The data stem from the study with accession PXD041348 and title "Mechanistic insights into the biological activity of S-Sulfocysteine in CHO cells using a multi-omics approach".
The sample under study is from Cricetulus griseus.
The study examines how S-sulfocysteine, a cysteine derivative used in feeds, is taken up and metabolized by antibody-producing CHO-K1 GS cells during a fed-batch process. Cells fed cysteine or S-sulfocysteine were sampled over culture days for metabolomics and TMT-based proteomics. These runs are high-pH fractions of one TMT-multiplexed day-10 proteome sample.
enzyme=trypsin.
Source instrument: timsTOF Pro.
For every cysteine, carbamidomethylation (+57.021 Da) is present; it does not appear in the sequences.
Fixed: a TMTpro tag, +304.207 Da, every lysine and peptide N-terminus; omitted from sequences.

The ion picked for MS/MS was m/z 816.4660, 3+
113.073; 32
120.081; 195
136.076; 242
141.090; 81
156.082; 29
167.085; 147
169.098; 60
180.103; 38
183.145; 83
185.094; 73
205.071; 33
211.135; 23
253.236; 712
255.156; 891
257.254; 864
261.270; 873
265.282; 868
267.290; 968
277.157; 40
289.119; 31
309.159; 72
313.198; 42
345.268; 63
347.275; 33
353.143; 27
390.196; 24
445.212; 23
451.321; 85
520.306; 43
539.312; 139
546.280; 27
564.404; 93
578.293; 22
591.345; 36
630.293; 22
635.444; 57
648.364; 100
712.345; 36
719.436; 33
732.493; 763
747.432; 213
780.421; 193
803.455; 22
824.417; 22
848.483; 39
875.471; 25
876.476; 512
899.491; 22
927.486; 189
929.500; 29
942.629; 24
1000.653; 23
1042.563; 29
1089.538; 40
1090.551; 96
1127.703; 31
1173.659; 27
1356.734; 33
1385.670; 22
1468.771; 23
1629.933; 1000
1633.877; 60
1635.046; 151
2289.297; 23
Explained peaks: 451.32 y1; 520.31 b2; 564.40 y2; 591.35 b3; 635.44 y3; 648.36 b4; 719.44 a5; 732.49 y4; 747.43 b5; 848.48 a6; 876.48 b6; 942.63 y6; 1127.70 y9
Peptide call: SQAGVEPSIM[+15.9949]GAGPIPAIK [confident]
Cleavages seen: 11 of 18; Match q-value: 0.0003; Protein match: Acetyl-CoA acetyltransferase, cytosolic (LOC100760000, G3HGP4); Order not shown by the fragments: S1-Q2, P7-M10, G11-G13, P14-I15